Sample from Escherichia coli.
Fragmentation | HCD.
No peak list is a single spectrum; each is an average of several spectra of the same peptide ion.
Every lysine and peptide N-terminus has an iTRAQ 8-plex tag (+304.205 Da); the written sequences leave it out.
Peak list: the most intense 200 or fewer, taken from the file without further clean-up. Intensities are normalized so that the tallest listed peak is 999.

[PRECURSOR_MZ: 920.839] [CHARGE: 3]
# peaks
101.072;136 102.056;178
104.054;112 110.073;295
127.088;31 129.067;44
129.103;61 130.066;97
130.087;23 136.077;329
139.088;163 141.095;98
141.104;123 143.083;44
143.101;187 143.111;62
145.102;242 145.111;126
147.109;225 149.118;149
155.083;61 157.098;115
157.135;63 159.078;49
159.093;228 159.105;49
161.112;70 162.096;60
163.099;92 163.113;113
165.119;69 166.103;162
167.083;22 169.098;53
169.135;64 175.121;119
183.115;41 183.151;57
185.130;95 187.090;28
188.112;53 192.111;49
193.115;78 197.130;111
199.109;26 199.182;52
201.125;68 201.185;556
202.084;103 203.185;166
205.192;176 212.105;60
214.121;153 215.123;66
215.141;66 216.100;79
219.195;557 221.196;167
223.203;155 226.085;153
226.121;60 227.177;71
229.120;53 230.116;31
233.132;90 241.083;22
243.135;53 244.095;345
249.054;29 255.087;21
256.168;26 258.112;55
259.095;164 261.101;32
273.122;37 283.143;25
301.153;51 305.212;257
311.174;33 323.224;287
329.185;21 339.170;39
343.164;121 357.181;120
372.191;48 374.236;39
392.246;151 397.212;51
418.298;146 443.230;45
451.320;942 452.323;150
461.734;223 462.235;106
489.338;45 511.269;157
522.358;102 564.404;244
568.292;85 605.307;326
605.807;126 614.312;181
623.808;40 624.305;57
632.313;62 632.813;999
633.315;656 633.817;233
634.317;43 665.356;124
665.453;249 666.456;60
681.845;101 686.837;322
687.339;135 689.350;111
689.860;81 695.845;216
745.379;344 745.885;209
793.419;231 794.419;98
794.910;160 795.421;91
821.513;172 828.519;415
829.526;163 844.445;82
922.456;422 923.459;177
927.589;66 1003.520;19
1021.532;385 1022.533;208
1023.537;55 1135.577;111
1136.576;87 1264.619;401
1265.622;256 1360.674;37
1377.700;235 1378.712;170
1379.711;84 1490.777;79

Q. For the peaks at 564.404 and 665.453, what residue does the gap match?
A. Subtraction gives 101.049, which matches the residue mass of threonine (T) (101.048).

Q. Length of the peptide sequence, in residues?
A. 19 residues.

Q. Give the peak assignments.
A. 101.072 -> Imm-Q; 102.056 -> Imm-E; 136.077 -> Imm-Y; 159.093 -> Imm-W; 212.105 -> internal-AAS-H2O; 230.116 -> internal-AAS; 256.168 -> internal-IAA; 273.122 -> internal-ASN; 283.143 -> internal-SNV-H2O; 301.153 -> internal-SNV; 305.212 -> whole tag; 339.170 -> internal-QEV-H2O; 343.164 -> internal-EVN; 357.181 -> internal-QEV; 372.191 -> internal-ASNV; 392.246 -> b1; 451.320 -> y1; 452.323 -> y1 M+1; 564.404 -> y2; 665.356 -> b3; 665.453 -> y3; 666.456 -> y3 M+1; 793.419 -> b4; 794.419 -> b4 M+1; 795.421 -> b4 M+2; 828.519 -> y4; 829.526 -> y4 M+1; 922.456 -> b5; 923.459 -> b5 M+1; 927.589 -> y5; 1003.520 -> b6-H2O; 1021.532 -> b6; 1022.533 -> b6 M+1; 1023.537 -> b6 M+2; 1135.577 -> b7; 1136.576 -> b7 M+1; 1264.619 -> b8; 1265.622 -> b8 M+1; 1360.674 -> b9-NH3; 1377.700 -> b9; 1378.712 -> b9 M+1; 1379.711 -> b9 M+2; 1490.777 -> b10

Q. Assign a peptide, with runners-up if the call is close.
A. SSWQEVNELIAASNVYTIK
Assignment confidence: 99%

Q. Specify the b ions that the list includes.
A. b1, b3, b4, b5, b6, b7, b8, b9 and b10.

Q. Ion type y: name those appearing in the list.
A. y1, y2, y3, y4 and y5.

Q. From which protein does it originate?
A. Respiratory nitrate reductase 1 alpha chain (narG, P09152), residues 161 to 179.